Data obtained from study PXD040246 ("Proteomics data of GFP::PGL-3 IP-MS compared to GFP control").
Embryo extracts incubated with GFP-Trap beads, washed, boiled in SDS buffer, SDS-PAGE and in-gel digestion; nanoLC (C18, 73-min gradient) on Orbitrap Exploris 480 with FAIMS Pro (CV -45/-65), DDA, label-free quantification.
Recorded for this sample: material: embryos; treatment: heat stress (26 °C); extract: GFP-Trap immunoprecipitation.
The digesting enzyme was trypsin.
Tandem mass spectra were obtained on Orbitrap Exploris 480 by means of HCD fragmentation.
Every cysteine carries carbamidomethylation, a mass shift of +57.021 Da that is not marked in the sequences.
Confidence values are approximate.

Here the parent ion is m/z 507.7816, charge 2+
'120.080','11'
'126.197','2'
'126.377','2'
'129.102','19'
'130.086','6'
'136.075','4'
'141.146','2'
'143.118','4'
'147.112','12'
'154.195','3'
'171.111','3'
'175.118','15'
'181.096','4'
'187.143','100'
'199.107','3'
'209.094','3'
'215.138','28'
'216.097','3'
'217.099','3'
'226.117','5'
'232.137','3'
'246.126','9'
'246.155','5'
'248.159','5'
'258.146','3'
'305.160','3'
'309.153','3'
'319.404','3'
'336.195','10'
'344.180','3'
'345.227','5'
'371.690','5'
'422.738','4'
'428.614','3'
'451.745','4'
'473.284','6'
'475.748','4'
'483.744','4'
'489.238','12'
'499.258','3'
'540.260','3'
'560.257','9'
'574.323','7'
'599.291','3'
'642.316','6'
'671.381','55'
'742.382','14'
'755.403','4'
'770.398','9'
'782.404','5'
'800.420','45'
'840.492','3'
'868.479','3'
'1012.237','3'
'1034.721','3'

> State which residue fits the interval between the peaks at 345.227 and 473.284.
The separation is 128.057, consistent with glutamine (Q) at residue mass 128.059.

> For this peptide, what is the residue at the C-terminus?
That is arginine (R).

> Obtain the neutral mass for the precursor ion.
The m/z less the proton mass (1.00728), all multiplied by 2, is 1013.549 Da.

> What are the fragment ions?
175.118	y1 +R
246.155	y2 +A
345.227	y3 +V
473.284	y4 +Q
574.323	y5 +T
671.381	y6 +P
336.195	y6(2+)
800.420	y7 +E
215.138	b2 +TI
344.180	b3 +E
782.404	y7-H2O
187.143	a2
143.118	int. VA-CO
171.111	int. VA
181.096	int. PT-H2O
199.107	int. PT

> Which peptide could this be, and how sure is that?
TIEPTQVAR [99%]

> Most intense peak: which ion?
Ion a2 is the peak at m/z 187.143: the first 2 residues (TI), charge 1+, minus CO.